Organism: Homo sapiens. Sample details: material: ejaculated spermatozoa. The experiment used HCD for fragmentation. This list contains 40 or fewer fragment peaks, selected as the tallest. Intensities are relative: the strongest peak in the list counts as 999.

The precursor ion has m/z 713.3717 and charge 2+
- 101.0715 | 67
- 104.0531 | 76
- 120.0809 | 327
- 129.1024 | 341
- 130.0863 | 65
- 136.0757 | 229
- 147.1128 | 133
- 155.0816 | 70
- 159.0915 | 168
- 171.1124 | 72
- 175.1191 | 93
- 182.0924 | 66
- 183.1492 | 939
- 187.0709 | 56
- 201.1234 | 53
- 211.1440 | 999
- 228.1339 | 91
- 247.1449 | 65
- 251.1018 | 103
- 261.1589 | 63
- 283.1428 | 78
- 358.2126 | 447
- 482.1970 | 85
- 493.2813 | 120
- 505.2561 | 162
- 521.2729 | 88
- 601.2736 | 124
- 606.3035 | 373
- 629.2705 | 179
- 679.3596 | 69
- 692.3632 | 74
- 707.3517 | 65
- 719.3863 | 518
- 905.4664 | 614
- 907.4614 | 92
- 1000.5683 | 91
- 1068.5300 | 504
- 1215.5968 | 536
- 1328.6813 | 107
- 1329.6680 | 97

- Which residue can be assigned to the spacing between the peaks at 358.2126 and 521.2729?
  Peak-to-peak difference 163.0603; matches tyrosine (Y), residue mass 163.0633.

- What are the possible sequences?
  PLFYWLTGC[Carbamidomethyl]RL, 99%

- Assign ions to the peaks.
  120.08 → imm. F
136.08 → imm. Y
159.09 → imm. W
183.15 → a(2)
211.14 → b(2)
261.16 → int LF
358.21 → b(3)
493.28 → a(4)
505.26 → y(4)
521.27 → b(4)
606.30 → y(5)
679.36 → a(5)
707.35 → b(5)
719.39 → y(6)
905.47 → y(7)
1068.53 → y(8)
1215.60 → y(9)
1328.68 → y(10)

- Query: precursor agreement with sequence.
  That is an error of +1.0 ppm, since the calculated m/z is 713.3710.